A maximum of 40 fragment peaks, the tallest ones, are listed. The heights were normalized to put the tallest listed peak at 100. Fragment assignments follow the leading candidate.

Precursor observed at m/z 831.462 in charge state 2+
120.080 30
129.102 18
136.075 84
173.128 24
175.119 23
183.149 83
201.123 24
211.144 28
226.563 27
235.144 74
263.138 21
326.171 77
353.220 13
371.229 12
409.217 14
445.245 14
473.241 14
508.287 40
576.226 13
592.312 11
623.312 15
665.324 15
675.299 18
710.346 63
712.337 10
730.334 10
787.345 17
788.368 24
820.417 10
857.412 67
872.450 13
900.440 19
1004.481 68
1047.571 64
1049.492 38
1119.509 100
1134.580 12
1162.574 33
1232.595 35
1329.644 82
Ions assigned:
  129.102 y1-H2O
  136.075 immonium Y
  173.128 a2
  201.123 b2
  353.220 b4-H2O
  371.229 b4
  1047.571 y9
Leading candidate: SILGMIPYEGEVILK
Certainty: 60%
Other candidates: something else (confidence 40%)
Measured neutral mass: 1660.909 Da

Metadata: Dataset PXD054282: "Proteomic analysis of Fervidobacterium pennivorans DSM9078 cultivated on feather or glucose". Origin (species): Fervidobacterium pennivorans DSM 9078. Recorded for this sample: strain: DSM 9078; genome: CP003260. Digested with trypsin. Instrument: Orbitrap Exploris 480.